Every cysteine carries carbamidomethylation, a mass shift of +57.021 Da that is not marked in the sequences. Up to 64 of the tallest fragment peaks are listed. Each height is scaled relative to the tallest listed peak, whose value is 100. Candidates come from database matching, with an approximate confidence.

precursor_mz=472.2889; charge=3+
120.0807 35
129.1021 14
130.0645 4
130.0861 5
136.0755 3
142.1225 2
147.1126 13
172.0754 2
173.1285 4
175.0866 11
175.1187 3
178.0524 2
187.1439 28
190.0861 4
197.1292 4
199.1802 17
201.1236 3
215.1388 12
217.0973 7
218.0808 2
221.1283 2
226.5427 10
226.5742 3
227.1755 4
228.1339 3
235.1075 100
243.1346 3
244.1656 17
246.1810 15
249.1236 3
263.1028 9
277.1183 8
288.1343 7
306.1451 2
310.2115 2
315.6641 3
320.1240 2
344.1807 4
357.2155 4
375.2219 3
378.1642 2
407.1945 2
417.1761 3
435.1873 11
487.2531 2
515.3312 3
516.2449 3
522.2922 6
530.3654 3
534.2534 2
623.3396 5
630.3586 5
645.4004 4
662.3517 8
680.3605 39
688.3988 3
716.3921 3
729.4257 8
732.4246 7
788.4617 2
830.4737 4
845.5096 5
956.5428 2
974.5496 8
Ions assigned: [(129.1021, "y1-H2O"), (130.0861, "y1-NH3"), (147.1126, "y1"), (173.1285, "y3²⁺"), (199.1802, "a2"), (227.1755, "b2"), (246.1810, "y2"), (310.2115, "b3-H2O"), (530.3654, "y5"), (732.4246, "y7"), (845.5096, "y8"), (956.5428, "y9-H2O"), (974.5496, "y9")]
Putative IDs:
1) LITIELSN(+0.98)GKVVK: 0.98
Modifications: deamidation on N8; Chemical formula: C64H115N15O20; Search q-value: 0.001; Organism: Fervidobacterium pennivorans; Precursor neutral mass: 1413.845 Da; Order taken from the database: T3-I4, S7-N8, G9-K10

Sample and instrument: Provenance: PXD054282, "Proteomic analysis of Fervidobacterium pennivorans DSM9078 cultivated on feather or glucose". The material is from Fervidobacterium pennivorans DSM 9078. The digesting enzyme was trypsin. Spectra from Orbitrap Exploris 480.